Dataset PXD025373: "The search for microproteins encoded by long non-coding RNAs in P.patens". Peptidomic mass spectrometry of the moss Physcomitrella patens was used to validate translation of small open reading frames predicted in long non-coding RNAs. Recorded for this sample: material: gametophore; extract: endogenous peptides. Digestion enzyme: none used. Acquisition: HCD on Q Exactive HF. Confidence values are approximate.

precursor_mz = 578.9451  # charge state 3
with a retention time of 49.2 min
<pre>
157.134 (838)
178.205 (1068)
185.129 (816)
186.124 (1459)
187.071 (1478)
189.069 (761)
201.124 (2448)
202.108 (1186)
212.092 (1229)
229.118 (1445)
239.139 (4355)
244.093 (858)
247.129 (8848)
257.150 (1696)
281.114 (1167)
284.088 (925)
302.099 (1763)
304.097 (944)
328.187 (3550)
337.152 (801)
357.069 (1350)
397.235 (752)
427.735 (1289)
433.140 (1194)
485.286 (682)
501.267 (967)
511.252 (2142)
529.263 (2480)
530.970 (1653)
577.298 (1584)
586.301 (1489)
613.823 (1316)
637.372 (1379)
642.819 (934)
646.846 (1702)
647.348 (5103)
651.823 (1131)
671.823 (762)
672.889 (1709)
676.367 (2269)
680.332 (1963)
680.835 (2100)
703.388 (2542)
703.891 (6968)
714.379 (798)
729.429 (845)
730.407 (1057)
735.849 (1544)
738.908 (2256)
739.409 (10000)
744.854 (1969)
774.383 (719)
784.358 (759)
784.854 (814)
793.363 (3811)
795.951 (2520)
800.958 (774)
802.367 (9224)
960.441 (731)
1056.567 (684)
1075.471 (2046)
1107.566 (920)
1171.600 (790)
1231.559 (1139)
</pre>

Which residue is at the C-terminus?
L/I (leucine or isoleucine).

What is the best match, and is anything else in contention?
1. EDKGVGKTLQDMGEDL - 99%

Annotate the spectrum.
229.118: y2-H2O, 247.129: y2, 284.088: GED-H2O internal, 302.099: GED internal, 304.097: DMG internal, 433.140: DMGE internal, 501.267: a5, 511.252: b5-H2O, 529.263: b5, 577.298: b11-H2O²⁺, 586.301: b11²⁺, 642.819: b12-H2O²⁺, 651.823: b12²⁺, 671.823: b13-NH3²⁺, 680.332: b13²⁺, 680.835: b13²⁺+i, 714.379: b7, 735.849: b14-H2O²⁺, 744.854: b14²⁺, 793.363: b15-H2O²⁺, 802.367: b15²⁺, 1056.567: b10, 1171.600: b11

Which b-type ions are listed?
b5, b7, b10, b11, b12, b13, b14 and b15.

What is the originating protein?
Uncharacterized protein (LOC112295848, A0A2K1IWY2), residues 64 to 79.

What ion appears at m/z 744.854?
What appears at m/z 744.854 is b14²⁺, namely the first 14 residues (EDKGVGKTLQDMGE), charge 2+.